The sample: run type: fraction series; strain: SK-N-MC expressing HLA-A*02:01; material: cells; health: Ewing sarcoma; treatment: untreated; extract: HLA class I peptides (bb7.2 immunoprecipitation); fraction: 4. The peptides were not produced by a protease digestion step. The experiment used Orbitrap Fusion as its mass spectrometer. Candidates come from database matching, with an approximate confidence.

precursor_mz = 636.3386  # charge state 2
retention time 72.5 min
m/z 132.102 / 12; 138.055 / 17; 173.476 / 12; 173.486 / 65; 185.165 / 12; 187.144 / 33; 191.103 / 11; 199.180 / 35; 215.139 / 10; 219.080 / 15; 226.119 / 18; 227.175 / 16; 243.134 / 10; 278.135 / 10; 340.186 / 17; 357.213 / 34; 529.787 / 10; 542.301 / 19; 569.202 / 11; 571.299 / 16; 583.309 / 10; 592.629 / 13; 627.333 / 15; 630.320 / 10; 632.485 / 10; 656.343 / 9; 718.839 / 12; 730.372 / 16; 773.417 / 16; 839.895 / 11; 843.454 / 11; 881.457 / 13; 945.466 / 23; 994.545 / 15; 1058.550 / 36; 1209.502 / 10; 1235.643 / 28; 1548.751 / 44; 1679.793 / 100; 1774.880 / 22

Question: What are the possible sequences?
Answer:
  AM(ox)PLLNGPALSTA [0.99]

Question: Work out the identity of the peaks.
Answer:
191.103	y2
219.080	b2
278.135	y3
542.301	b5
627.333	precursor-H2O 2+
656.343	b6
730.372	y8
843.454	y9
881.457	b9
994.545	b10

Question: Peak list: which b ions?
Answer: b2, b5, b6, b9 and b10.

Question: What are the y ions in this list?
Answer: y2, y3, y8 and y9.